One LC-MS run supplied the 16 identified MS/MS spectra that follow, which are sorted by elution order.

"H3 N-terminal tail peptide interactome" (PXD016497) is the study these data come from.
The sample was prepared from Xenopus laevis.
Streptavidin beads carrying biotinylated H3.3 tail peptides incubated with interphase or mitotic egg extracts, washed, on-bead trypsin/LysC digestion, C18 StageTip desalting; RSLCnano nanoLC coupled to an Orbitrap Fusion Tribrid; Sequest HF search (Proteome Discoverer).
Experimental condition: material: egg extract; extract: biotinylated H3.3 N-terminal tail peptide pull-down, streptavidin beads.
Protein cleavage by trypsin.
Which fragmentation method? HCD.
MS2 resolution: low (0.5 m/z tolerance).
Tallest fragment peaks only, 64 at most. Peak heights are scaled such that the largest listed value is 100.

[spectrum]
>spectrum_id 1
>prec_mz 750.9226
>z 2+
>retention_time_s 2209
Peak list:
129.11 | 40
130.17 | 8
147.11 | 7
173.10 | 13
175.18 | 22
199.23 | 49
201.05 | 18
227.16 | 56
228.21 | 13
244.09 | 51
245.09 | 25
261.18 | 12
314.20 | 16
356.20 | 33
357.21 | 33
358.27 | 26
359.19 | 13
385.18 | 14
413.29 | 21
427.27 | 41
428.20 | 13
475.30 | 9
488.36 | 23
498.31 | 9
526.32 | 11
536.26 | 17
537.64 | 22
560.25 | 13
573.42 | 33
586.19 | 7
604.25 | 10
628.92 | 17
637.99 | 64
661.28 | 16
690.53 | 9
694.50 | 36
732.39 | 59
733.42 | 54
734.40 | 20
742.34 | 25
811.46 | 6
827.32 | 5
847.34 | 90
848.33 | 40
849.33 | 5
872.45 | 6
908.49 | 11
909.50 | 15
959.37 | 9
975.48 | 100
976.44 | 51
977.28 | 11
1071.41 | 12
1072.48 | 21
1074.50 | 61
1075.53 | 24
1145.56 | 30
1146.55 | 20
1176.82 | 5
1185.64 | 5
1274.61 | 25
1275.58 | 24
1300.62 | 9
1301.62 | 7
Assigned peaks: y1+ (175.18) | a2+ (199.23) | b2+ (227.16) | b3+ (356.20) | b7++ (385.18) | b4+ (427.27) | y9++ (488.36) | a5+ (498.31) | b5+ (526.32) | y5+ (560.25) | y11++ (573.42) | y12-H2O++ (628.92) | y12++ (637.99) | y6+ (661.28) | y13++ (694.50) | y7+ (732.39) | y8+ (847.34) | y8+ 13C (848.33) | y9+ (975.48) | y9+ 13C (976.44) | y10+ (1074.50) | y10+ 13C (1075.53) | y11+ (1145.56) | y11+ 13C (1146.55) | a12+ (1185.64) | y12+ (1274.61) | y12+ 13C (1275.58)
Best candidate: LLEAVKDATNTGIR (99%)
Elemental formula: C64H113N19O22 | Bond coverage: 10 of 13

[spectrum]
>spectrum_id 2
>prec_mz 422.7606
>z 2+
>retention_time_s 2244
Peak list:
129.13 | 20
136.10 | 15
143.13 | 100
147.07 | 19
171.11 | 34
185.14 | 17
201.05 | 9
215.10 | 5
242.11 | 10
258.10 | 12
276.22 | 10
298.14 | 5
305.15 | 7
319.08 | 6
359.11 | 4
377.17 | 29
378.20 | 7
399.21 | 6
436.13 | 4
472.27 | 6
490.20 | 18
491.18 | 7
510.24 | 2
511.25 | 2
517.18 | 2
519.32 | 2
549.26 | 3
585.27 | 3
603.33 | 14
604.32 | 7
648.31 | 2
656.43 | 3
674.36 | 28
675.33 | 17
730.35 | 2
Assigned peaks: y1-H2O+ (129.13) | a2+ (143.13) | y1+ (147.07) | b2+ (171.11) | b3+ (242.11) | y2-H2O+ (258.10) | y2+ (276.22) | y3-H2O+ (359.11) | y3+ (377.17) | y3+ 13C (378.20) | y4-H2O+ (472.27) | y4+ (490.20) | y4+ 13C (491.18) | y5-H2O+ (585.27) | y5+ (603.33) | y6-H2O+ (656.43) | y6+ (674.36)
Best candidate: GLALLTEK (99%)
Elemental formula: C38H69N9O12 | Bond coverage: 6 of 7

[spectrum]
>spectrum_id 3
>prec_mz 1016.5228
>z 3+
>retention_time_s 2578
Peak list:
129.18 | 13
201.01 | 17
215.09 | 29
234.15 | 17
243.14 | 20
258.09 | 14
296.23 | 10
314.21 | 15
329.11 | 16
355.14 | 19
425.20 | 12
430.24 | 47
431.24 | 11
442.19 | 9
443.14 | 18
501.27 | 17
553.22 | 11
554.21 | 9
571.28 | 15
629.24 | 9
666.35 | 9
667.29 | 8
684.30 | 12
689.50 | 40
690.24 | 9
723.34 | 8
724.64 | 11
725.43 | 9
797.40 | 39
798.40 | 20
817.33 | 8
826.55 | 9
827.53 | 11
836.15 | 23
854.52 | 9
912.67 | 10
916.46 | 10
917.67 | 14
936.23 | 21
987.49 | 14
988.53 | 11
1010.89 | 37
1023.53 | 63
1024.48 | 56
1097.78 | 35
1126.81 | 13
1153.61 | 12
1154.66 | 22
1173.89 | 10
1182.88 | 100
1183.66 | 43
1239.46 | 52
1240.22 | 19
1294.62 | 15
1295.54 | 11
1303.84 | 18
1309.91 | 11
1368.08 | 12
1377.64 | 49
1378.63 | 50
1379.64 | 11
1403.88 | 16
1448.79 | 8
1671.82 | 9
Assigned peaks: a2+ (215.09) | y2+ (234.15) | b2+ (243.14) | b3-H2O+ (296.23) | b3+ (314.21) | b4-H2O+ (425.20) | y4+ (430.24) | y4+ 13C (431.24) | b4+ (443.14) | y5+ (501.27) | b5-H2O+ (553.22) | b5+ (571.28) | y6+ (629.24) | b6-H2O+ (666.35) | b6+ (684.30) | y14++ (689.50) | b7-H2O+ (723.34) | y8+ (797.40) | y8+ 13C (798.40) | b16++ (836.15) | b8+ (854.52) | y18++ (917.67) | p-H2O+++ (1010.89) | y10+ (1023.53) | y22++ (1097.78) | y24++ (1182.88) | y25++ (1239.46) | y26-NH3++ or y26-H2O++ (1294.62) | b26++ (1309.91) | y27++ (1368.08) | y14+ (1377.64) | y14+ 13C (1378.63) | y15+ (1448.79)
Best candidate: ELAEQLGLSTGDKEKAPGAEPEPAQAPVSK (99%)
Elemental formula: C131H215N35O48 | Bond coverage: 15 of 29

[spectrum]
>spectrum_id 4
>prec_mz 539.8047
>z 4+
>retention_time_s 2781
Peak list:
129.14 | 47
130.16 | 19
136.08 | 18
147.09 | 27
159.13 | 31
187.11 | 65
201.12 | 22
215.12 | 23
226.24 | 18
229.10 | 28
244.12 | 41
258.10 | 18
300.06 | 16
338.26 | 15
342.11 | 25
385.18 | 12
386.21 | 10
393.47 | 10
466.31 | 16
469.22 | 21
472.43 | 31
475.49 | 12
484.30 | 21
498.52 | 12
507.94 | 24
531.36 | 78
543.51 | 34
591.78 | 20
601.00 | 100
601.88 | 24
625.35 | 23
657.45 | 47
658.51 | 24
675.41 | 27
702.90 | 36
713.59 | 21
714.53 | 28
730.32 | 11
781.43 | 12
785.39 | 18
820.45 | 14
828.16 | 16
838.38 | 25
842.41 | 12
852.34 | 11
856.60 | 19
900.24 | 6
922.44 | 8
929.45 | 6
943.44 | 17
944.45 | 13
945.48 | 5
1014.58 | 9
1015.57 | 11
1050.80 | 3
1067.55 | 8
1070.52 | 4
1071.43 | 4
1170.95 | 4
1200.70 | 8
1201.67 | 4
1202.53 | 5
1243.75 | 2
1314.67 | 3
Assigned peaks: y1-H2O+ (129.14) | y1+ (147.09) | a2+ (159.13) | b2+ (187.11) | y2+ (244.12) | b3+ (300.06) | y7++ (393.47) | y4+ (469.22) | y9++ (472.43) | b5-H2O+ (484.30) | y10++ (507.94) | y11++ (543.51) | y12-H2O++ (591.78) | y12++ (601.00) | y13++ or y19+++ (657.45) | b7+ (730.32) | y7+ (785.39) | y16++ (828.16) | y8+ (856.60) | y18++ (929.45) | y9+ (943.44) | y9+ 13C (944.45) | y10+ (1014.58) | y11-H2O+ (1067.55) | y12+ (1200.70) | y12+ 13C (1201.67)
Best candidate: VSLTTPMLIDAASASTKPKPK (99%)
Elemental formula: C95H166N24O30S | Bond coverage: 13 of 20

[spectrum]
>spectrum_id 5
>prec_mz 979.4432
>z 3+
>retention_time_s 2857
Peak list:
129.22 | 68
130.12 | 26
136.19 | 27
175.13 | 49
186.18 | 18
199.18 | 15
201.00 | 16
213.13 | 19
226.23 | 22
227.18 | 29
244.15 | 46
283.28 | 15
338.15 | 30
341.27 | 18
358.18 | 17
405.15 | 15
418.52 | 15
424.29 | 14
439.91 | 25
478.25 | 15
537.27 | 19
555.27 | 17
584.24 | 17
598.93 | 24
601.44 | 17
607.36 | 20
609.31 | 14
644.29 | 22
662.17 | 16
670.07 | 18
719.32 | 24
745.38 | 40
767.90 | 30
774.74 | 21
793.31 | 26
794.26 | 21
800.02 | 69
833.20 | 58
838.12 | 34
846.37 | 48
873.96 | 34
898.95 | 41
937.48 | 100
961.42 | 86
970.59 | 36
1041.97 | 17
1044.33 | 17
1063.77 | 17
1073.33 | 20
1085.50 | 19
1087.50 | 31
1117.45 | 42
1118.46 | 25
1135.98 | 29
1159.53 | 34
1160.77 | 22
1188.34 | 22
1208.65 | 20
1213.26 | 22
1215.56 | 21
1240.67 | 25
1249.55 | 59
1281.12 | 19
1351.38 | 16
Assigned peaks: y1+ (175.13) | b5-H2O+ (358.18) | b7-H2O+ (584.24) | y5+ (644.29) | b14++ (670.07) | y6+ (745.38) | y14++ (800.02) | y7+ (846.37) | y17++ (937.48) | y19++ (1044.33) | y9+ (1087.50) | y20++ (1117.45) | y10+ (1215.56) | y23++ (1281.12)
Best candidate: SGSSGPETFNVGSMPSAQQQLTTGQM(+15.99)HR (90%)
Elemental formula: C119H190N38O45S2 | Bond coverage: 11 of 27

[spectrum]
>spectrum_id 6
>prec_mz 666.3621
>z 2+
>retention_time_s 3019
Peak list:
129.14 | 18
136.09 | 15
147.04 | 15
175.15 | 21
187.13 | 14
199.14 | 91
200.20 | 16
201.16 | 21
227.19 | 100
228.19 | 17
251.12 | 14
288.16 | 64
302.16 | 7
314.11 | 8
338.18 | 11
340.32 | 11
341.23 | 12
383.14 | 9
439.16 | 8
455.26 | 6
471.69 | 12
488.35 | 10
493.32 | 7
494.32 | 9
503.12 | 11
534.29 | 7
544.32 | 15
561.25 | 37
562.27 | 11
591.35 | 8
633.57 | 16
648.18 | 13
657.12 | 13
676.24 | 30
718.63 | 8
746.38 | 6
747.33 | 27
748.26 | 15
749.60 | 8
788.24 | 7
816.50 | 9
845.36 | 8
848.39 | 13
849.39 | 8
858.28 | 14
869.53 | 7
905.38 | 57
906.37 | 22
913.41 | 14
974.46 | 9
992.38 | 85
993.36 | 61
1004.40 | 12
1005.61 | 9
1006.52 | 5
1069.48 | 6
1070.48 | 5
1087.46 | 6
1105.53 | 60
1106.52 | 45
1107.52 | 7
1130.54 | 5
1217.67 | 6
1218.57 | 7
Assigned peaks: y1+ (175.15) | a2+ (199.14) | b2+ (227.19) | y2+ (288.16) | b3+ (340.32) | y5-NH3+ or y11-H2O++ (544.32) | y5+ (561.25) | y5+ 13C (562.27) | p-H2O++ (657.12) | y6+ (676.24) | y7+ (747.33) | y7+ 13C (748.26) | y8+ (848.39) | y8+ 13C (849.39) | y9+ (905.38) | y9+ 13C (906.37) | y10-H2O+ (974.46) | y10+ (992.38) | y10+ 13C (993.36) | y11-H2O+ (1087.46) | y11+ (1105.53) | y11+ 13C (1106.52) | y12+ (1218.57)
Best candidate: LLLSGTADGTDLR (99%)
Elemental formula: C56H98N16O21 | Bond coverage: 10 of 12

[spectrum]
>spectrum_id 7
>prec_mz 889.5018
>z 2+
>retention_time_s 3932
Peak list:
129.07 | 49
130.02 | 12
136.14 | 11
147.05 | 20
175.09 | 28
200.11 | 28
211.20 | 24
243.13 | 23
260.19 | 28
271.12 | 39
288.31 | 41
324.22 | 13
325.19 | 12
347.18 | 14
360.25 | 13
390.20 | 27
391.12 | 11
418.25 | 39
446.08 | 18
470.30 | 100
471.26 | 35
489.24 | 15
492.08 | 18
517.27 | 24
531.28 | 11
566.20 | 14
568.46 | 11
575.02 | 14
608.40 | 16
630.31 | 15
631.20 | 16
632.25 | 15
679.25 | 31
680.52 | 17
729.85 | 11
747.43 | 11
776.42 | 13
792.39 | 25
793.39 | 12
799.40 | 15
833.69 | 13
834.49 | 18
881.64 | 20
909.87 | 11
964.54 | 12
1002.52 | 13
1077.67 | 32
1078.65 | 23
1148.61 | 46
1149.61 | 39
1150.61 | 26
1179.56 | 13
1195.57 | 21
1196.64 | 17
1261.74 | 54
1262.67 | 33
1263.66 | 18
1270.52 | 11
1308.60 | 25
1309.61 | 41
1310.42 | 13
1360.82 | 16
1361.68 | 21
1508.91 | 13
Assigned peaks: y1-H2O+ (129.07) | y1+ (147.05) | b3+ (200.11) | a4+ or y2-NH3+ (243.13) | y2+ (260.19) | b4+ (271.12) | a5+ (390.20) | b5+ (418.25) | y4+ (470.30) | y4+ 13C (471.26) | a6+ (489.24) | b6+ (517.27) | y10++ (575.02) | b7+ (630.31) | y7+ (834.49) | y9+ (1077.67) | y9+ 13C (1078.65) | y10+ (1148.61) | y10+ 13C (1149.61) | b12+ (1195.57) | b12+ 13C (1196.64) | y11+ (1261.74) | y11+ 13C (1262.67) | b13+ (1308.60) | y12+ (1360.82)
Best candidate: AAGAFVLANEHNIPLLK (99%)
Elemental formula: C82H132N22O22 | Bond coverage: 11 of 16

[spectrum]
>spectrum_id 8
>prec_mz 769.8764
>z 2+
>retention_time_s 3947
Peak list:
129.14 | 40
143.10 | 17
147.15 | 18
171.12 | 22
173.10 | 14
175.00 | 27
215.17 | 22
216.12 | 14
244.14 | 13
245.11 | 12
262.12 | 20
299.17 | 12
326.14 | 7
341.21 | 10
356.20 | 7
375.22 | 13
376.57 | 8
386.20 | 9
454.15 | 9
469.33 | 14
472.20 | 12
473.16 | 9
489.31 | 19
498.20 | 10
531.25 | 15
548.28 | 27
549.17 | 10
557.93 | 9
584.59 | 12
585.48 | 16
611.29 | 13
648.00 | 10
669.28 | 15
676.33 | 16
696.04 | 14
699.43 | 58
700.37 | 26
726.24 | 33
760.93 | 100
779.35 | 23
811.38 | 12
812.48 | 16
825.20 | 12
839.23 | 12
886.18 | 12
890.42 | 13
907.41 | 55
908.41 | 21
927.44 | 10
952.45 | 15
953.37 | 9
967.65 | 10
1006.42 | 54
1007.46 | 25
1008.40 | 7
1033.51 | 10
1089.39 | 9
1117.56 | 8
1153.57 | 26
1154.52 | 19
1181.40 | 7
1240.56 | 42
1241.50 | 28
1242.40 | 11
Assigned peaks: a2+ (143.10) | b2+ (171.12) | y1+ (175.00) | b3+ (299.17) | b4+ (386.20) | y4-NH3+ (531.25) | y4+ (548.28) | y4+ 13C (549.17) | y5+ (676.33) | p-H2O++ (760.93) | y6+ (779.35) | y7-NH3+ (890.42) | y7+ (907.41) | y7+ 13C (908.41) | y8+ (1006.42) | y8+ 13C (1007.46) | y9+ (1153.57) | y9+ 13C (1154.52) | y10+ (1240.56) | y10+ 13C (1241.50)
Best candidate: GLQSFVQCQPFER (99%)
Elemental formula: C68H103N19O20S | Bond coverage: 9 of 12

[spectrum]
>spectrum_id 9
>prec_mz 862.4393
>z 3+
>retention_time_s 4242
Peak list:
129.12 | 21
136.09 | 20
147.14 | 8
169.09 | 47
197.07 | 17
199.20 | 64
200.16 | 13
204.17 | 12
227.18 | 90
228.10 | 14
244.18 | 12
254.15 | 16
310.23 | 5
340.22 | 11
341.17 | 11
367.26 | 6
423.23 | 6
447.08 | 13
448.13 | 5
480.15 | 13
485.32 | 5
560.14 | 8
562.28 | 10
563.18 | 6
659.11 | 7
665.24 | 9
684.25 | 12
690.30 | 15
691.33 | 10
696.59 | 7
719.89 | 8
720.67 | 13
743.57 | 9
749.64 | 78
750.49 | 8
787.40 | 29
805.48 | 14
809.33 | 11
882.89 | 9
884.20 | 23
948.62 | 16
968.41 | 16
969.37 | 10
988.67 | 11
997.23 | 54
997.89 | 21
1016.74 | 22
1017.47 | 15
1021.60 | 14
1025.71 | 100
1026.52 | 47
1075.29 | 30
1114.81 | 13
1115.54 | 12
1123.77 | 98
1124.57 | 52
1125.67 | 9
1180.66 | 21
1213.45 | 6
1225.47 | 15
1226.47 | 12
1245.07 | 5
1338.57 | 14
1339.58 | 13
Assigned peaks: y1-H2O+ (129.12) | imm. Y (136.09) | y1+ (147.14) | a2+ (199.20) | y2+ (204.17) | b2+ (227.18) | b3+ (340.22) | y4+ (447.08) | y4+ 13C (448.13) | y12+++ (480.15) | y5+ (562.28) | y18+++ (665.24) | y19+++ (684.25) | y6+ (690.30) | y21+++ (749.64) | y7-H2O+ or y22+++ (787.40) | y7+ (805.48) | b16++ (809.33) | y16++ (884.20) | b18++ or y17++ (948.62) | y8+ (968.41) | y8+ 13C (969.37) | y18++ (997.23) | y19++ (1025.71) | y20++ (1075.29) | y21++ (1123.77) | y10+ (1225.47) | y10+ 13C (1226.47) | y11+ (1338.57) | y11+ 13C (1339.58)
Best candidate: LILPVGPEGGSQVLEQYDKDNEGK (99%)
Elemental formula: C113H181N29O40 | Bond coverage: 16 of 23

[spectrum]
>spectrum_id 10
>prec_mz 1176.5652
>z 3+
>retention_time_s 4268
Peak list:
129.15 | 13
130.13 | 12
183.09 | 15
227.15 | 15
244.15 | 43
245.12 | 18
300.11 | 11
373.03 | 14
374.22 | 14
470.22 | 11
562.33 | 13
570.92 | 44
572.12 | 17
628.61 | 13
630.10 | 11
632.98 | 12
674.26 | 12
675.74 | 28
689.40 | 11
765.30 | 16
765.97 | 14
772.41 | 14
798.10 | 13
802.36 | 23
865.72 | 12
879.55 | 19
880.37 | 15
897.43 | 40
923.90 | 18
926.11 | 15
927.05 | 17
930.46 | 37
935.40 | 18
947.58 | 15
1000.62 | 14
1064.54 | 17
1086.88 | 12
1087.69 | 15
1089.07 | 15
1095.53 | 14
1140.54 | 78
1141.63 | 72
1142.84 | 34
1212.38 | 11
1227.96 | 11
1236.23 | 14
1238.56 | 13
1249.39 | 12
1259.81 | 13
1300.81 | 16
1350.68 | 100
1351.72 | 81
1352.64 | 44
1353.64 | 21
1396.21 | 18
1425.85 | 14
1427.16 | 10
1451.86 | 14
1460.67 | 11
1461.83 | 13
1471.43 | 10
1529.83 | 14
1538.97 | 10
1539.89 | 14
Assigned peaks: y10++ (570.92) | y6+ (674.26) | b13++ (765.30) | y7+ (802.36) | b8+ (897.43) | y8+ (930.46) | y19++ (1064.54) | y10+ (1140.54) | y12+ (1350.68) | y12+ 13C (1351.72) | y13+ (1451.86)
Best candidate: MTAIHETLPYENEMEAESTPLPIQQNSVQAR (90%)
Elemental formula: C150H239N41O53S2 | Bond coverage: 9 of 30

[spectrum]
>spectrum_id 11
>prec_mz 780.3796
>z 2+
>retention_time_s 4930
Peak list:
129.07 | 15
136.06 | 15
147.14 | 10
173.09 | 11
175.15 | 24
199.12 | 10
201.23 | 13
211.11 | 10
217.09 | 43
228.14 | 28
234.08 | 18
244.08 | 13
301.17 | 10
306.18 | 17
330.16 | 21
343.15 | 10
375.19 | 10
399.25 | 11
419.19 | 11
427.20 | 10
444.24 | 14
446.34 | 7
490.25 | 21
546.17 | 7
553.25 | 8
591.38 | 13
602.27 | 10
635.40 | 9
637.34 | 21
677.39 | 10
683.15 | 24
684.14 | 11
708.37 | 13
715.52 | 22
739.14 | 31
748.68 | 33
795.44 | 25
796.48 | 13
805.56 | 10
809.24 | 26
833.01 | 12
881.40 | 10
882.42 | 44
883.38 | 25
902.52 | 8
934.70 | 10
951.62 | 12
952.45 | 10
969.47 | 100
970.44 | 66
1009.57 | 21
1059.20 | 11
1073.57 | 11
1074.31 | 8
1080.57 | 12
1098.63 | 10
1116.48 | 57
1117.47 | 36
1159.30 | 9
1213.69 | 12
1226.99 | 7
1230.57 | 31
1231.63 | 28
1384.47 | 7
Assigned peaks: y1+ (175.15) | b2-H2O+ (199.12) | b2+ (217.09) | y2+ (306.18) | b3+ (330.16) | y3+ (419.19) | b4-NH3+ (427.20) | b4+ (444.24) | y4+ (490.25) | b5+ (591.38) | y5+ (637.34) | y6+ (708.37) | y7+ (795.44) | y7+ 13C (796.48) | y8+ (882.42) | y8+ 13C (883.38) | y9+ (969.47) | y9+ 13C (970.44) | y10+ (1116.48) | y10+ 13C (1117.47) | y11+ (1230.57) | y11+ 13C (1231.63)
Best candidate: TDLNFSSSAFAIMR (99%)
Elemental formula: C68H106N18O22S | Bond coverage: 12 of 13

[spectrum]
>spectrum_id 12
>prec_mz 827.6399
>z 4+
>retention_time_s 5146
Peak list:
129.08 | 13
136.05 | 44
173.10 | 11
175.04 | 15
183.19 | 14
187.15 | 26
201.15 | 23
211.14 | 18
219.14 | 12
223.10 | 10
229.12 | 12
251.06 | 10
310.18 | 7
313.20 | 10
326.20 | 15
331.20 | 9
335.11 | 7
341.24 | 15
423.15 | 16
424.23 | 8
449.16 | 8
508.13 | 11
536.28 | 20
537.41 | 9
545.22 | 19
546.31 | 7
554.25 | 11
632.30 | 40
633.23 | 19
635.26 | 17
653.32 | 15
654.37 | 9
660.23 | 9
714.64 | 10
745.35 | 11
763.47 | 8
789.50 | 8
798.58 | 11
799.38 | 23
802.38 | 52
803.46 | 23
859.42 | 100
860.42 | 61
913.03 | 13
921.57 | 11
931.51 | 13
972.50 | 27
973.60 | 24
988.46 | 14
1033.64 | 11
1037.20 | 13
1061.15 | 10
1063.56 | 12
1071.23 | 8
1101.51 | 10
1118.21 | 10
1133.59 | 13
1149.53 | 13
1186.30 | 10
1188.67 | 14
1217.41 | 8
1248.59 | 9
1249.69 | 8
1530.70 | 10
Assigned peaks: imm. Y (136.05) | y1+ (175.04) | a2+ (201.15) | b2-H2O+ (211.14) | b2+ (229.12) | b4-H2O+ (423.15) | b5-H2O+ (536.28) | b5-H2O+ 13C (537.41) | y4+ (545.22) | y4+ 13C (546.31) | b5+ (554.25) | y5+ (632.30) | y5+ 13C (633.23) | b6-H2O+ (635.26) | b6+ (653.32) | y6+ (745.35) | y7+ (802.38) | y7+ 13C (803.46) | y8+ (859.42) | y8+ 13C (860.42) | y9+ (972.50) | y10+ (1101.51) | y11+ (1188.67)
Best candidate: EVDPLVYNMSHEDPGSVSYSEIGGLSEQIR (90%)
Elemental formula: C142H219N37O52S | Bond coverage: 12 of 29

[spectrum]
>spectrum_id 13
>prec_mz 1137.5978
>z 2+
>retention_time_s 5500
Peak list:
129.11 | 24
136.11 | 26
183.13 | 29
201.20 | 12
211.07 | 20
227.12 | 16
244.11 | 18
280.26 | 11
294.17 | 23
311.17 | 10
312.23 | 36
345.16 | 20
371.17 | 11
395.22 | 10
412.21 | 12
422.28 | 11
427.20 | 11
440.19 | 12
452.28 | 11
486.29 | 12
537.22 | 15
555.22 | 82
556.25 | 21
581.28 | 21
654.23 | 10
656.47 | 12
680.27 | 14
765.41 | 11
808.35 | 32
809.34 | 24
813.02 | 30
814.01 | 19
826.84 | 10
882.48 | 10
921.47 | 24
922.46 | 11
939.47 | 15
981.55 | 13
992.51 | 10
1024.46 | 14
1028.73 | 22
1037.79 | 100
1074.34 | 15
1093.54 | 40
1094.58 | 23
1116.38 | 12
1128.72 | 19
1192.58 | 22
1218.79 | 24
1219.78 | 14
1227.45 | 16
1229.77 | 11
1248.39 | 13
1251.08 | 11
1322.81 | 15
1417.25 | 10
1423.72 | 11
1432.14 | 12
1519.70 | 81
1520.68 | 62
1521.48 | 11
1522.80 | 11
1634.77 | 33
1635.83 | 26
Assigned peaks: y1-H2O+ (129.11) | b2-H2O+ (183.13) | b2+ (201.20) | b3-H2O+ (280.26) | y2+ (294.17) | y4+ (452.28) | y5+ (581.28) | y6+ (680.27) | y8+ (808.35) | y9+ (921.47) | y9+ 13C (922.46) | y10+ (992.51) | y20++ (1037.79) | y11+ (1093.54) | y11+ 13C (1094.58) | p-H2O++ (1128.72) | y12+ (1192.58) | y15+ (1519.70) | y15+ 13C (1520.68) | y16+ (1634.77) | y16+ 13C (1635.83)
Best candidate: VTPLTQDPTEVTAIGAVEASFK (99%)
Elemental formula: C101H164N24O35 | Bond coverage: 12 of 21

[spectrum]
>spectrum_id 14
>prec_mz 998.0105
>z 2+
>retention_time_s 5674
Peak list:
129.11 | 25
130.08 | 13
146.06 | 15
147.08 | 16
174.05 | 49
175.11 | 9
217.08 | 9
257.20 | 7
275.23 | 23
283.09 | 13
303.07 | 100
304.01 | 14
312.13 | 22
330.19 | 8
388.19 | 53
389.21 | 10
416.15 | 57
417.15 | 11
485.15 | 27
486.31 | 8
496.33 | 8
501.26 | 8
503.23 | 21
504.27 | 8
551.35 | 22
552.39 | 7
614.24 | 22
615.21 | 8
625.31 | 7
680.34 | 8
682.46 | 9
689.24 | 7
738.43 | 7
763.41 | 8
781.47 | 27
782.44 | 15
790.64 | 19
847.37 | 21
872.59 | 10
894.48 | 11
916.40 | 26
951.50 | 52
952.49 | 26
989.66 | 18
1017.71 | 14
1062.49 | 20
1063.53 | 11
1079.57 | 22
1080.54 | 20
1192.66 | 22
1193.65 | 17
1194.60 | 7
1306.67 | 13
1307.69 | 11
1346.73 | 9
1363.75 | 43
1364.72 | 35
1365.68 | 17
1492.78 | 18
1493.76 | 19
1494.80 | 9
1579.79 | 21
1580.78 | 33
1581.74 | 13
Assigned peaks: y1-H2O+ (129.11) | a1+ (146.06) | y1+ (147.08) | b1+ (174.05) | y2-H2O+ (257.20) | y2+ (275.23) | b2+ (303.07) | a3+ or y3+ (388.19) | b3+ (416.15) | b3+ 13C (417.15) | b4-H2O+ (485.15) | b4-H2O+ 13C (486.31) | b4+ (503.23) | b4+ 13C (504.27) | y4+ (551.35) | y4+ 13C (552.39) | b5-H2O+ (614.24) | b5-H2O+ 13C (615.21) | y5+ (680.34) | y12++ (682.46) | b6+ (689.24) | y6-H2O+ (763.41) | y6+ (781.47) | y6+ 13C (782.44) | y14++ (790.64) | y7+ (894.48) | b8+ (916.40) | y8+ (951.50) | y8+ 13C (952.49) | y9+ (1079.57) | y10+ (1192.66) | y10+ 13C (1193.65) | y11+ (1306.67) | y11+ 13C (1307.69) | y12-NH3+ (1346.73) | y12+ (1363.75) | y12+ 13C (1364.72) | y13+ (1492.78) | y13+ 13C (1493.76) | y14+ (1579.79)
Best candidate: (+42.01)-MELSEGNLQGLTEYLKK (99%)
Elemental formula: C87H143N21O30S | Bond coverage: 15 of 16

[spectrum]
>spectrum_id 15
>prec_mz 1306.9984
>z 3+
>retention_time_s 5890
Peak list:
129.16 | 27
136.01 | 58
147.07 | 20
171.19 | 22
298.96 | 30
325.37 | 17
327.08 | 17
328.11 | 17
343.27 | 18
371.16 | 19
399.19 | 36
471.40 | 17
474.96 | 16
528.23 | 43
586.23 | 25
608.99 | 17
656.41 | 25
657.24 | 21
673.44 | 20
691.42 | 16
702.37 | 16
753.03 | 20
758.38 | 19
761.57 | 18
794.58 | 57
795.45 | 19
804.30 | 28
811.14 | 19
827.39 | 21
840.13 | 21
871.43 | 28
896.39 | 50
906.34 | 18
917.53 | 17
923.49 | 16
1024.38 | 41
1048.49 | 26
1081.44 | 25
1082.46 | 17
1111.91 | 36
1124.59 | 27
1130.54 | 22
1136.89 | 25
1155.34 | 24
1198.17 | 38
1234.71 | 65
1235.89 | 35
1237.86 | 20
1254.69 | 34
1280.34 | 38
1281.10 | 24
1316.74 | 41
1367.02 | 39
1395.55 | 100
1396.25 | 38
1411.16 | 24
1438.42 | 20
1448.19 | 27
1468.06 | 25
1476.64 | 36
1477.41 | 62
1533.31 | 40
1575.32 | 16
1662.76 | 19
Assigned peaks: y1-H2O+ (129.16) | imm. Y (136.01) | y1+ (147.07) | a2+ (298.96) | b2+ (327.08) | y3+ (343.27) | y4+ (471.40) | y7+ (794.58) | y7+ 13C (795.45) | y8+ (923.49) | y9+ (1024.38) | b9+ (1130.54) | y11+ (1234.71) | y11+ 13C (1235.89) | y24++ (1367.02) | y25++ or b12-H2O+ (1395.55) | b25++ (1448.19) | y26++ (1476.64) | y27++ (1533.31) | y29++ (1662.76)
Best candidate: YYPTAEEIYGPEVETIVQEEDTQPLTEPIIKPVK (90%)
Elemental formula: C179H276N38O60 | Bond coverage: 13 of 33

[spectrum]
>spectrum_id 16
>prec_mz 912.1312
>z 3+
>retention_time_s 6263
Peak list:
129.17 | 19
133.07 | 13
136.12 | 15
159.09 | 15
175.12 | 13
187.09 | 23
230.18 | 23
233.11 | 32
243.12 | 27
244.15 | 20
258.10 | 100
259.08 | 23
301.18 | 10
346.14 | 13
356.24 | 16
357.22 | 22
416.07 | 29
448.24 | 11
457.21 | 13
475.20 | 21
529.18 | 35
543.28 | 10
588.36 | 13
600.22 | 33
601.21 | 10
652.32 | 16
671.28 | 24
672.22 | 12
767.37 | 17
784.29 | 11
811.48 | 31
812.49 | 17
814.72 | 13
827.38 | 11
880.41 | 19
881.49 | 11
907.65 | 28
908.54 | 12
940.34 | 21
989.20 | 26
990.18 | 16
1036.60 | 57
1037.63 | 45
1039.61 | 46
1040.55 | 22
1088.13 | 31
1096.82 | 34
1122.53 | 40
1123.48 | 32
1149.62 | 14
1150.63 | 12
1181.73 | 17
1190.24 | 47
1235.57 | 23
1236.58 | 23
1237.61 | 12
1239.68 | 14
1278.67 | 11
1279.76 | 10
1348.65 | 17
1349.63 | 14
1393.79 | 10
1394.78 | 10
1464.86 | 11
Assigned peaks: imm. Y (136.12) | imm. W (159.09) | y1+ (175.12) | a2+ (230.18) | b2+ (258.10) | b3+ (357.22) | b4+ (543.28) | b11++ (671.28) | b13-H2O++ (784.29) | y7+ (811.48) | y7+ 13C (812.49) | y14++ (814.72) | y16++ (907.65) | y17++ (989.20) | y9+ (1036.60) | y9+ 13C (1037.63) | y18++ (1039.61) | y19++ (1096.82) | y10+ (1149.62) | y10+ 13C (1150.63) | y11+ (1278.67) | y11+ 13C (1279.76) | y12+ (1393.79) | y12+ 13C (1394.78) | y13+ (1464.86)
Best candidate: AWVWNTYADYADELPKPELLAIR (98%)
Elemental formula: C129H188N30O36 | Bond coverage: 14 of 22